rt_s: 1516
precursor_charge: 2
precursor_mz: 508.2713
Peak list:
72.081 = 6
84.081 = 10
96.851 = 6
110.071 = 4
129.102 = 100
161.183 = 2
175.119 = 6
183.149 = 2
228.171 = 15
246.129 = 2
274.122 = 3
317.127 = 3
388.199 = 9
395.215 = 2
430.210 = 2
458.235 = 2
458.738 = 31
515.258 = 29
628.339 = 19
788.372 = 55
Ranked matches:
- VKC[Carbamidomethyl]LGGPER (99%)
PTMs: carbamidomethylation on C3 | Calculated monoisotopic mass: 1014.5280 Da | Intensity explained: 61% | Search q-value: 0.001 | Order not shown by the fragments: G6-E8
Peak identities: 175.119 (y1), 458.235 (y4), 515.258 (y5), 628.339 (y6), 788.372 (y7), 458.738 (y8^2), 228.171 (b2), 388.199 (b3), 246.129 (C[Carbamidomethyl]L-CO internal), 274.122 (C[Carbamidomethyl]L internal), 72.081 (Imm-V), 84.081 (Imm-K-NH3)

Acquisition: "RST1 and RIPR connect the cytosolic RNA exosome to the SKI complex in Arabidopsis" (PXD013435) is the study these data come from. Species: Arabidopsis thaliana. Recorded for this sample: strain: Col-0; material: flower buds. The digest was prepared with trypsin. Data acquired on Q Exactive.